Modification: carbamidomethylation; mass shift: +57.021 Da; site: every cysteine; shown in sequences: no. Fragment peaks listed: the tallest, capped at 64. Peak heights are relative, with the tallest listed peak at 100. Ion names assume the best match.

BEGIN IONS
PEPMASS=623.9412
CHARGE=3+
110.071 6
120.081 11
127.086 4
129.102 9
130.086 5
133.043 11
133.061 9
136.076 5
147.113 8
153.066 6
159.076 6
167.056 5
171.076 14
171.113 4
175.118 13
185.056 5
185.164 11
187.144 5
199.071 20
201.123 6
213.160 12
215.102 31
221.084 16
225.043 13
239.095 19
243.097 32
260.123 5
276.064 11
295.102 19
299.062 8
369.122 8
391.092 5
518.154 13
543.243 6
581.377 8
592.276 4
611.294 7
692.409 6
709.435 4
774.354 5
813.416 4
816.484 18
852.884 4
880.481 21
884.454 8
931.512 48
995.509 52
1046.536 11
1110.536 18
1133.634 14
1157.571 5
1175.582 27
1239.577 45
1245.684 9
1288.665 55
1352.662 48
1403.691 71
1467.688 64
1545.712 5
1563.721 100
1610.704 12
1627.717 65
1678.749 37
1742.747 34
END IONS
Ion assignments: 175.118 -> y1 +R, 611.294 -> y5, 880.481 -> y7 +RL, 995.509 -> y8 +D, 1110.536 -> y9 +D, 1239.577 -> y10 +E, 1352.662 -> y11 +I, 1467.688 -> y12 +D, 1627.717 -> y13 +C, 543.243 -> y13(3+), 1742.747 -> y14 +D, 243.097 -> b2 +(+26)-TD, 518.154 -> b4 +CD, 816.484 -> y7-CH4SO, 931.512 -> y8-CH4SO, 1046.536 -> y9-CH4SO, 1175.582 -> y10-CH4SO, 1288.665 -> y11-CH4SO, 1403.691 -> y12-CH4SO, 1563.721 -> y13-CH4SO, 1610.704 -> y13-NH3, 1678.749 -> y14-CH4SO, 215.102 -> a2, 391.092 -> internal DCD, 120.081 -> imm(F), 133.043 -> imm(C(cam))
First choice: (+26)-TDCDIEDDRLAAM(ox)FR 85% / none of these 15%
Modified residues: an acetaldehyde adduct on the N-terminus and oxidation on M13
Bonds covered: 10 of 14
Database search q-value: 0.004
Observed mass: 1868.802 Da
Order not shown by the fragments: R9-L10, A11-F14

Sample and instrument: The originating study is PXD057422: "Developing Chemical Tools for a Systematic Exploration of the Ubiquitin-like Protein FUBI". In terms of species, the sample is from Homo sapiens. The sample: strain: HEK293T; material: cell lysate pulldown; extract: neutravidin affinity pulldown. Proteins were cut into peptides with trypsin. The experiment used Orbitrap Exploris 480 as its mass spectrometer. Charge deconvolution was applied to those fragments whose charge was readable.